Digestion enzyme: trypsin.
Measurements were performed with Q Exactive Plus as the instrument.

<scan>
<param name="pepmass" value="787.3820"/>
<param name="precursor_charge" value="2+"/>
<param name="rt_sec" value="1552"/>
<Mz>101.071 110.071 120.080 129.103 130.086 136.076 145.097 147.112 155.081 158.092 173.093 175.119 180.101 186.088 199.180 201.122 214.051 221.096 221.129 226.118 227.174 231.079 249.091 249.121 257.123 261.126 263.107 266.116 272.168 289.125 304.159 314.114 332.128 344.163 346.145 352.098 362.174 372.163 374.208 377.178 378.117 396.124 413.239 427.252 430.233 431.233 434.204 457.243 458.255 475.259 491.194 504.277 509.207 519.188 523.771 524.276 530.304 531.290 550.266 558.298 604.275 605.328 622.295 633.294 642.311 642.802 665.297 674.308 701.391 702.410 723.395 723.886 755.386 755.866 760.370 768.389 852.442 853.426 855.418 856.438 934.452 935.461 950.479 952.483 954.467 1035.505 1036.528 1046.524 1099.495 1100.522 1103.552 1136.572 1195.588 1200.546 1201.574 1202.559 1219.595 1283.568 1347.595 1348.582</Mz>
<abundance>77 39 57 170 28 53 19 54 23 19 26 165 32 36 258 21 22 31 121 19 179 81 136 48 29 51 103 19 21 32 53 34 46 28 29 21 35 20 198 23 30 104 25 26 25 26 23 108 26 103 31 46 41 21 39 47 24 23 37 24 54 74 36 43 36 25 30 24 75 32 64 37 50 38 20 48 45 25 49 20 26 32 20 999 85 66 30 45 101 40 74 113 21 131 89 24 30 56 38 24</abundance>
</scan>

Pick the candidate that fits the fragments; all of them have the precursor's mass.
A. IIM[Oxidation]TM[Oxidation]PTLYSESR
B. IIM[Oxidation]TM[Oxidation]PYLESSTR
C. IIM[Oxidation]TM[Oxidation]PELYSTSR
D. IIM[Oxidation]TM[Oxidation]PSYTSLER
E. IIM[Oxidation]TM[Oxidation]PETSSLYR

D, sequence IIM[Oxidation]TM[Oxidation]PSYTSLER.

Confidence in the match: very high, 99%
Peak identities: [(175.119, "y(1) +R"), (304.159, "y(2) +E"), (504.277, "y(4) +SL"), (605.328, "y(5) +T"), (768.389, "y(6) +Y"), (855.418, "y(7) +S"), (952.483, "y(8) +P"), (1099.495, "y(9) +M[Oxidation]"), (550.266, "y(9)++"), (1200.546, "y(10) +T"), (1347.595, "y(11) +M[Oxidation]"), (674.308, "y(11)++"), (227.174, "b(2) +II"), (374.208, "b(3) +M[Oxidation]"), (475.259, "b(4) +T"), (622.295, "b(5) +M[Oxidation]"), (158.092, "y(1)-NH3"), (934.452, "y(8)-H2O"), (935.461, "y(8)-NH3"), (1035.505, "y(9)-CH4SO"), (665.297, "y(11)-H2O++"), (457.243, "b(4)-H2O"), (558.298, "b(5)-CH4SO"), (604.275, "b(5)-H2O"), (199.180, "a(2)"), (755.386, "precursor-CH4SO++"), (201.122, "internal SL"), (221.096, "internal M[Oxidation]T-CO"), (231.079, "internal M[Oxidation]T-H2O"), (249.091, "internal M[Oxidation]T"), (261.126, "internal IM[Oxidation]"), (332.128, "internal M[Oxidation]PS"), (344.163, "internal IM[Oxidation]T-H2O"), (346.145, "internal TM[Oxidation]P"), (362.174, "internal IM[Oxidation]T"), (378.117, "internal M[Oxidation]TM[Oxidation]-H2O"), (396.124, "internal M[Oxidation]TM[Oxidation]"), (509.207, "internal IM[Oxidation]TM[Oxidation]"), (136.076, "Y immonium")]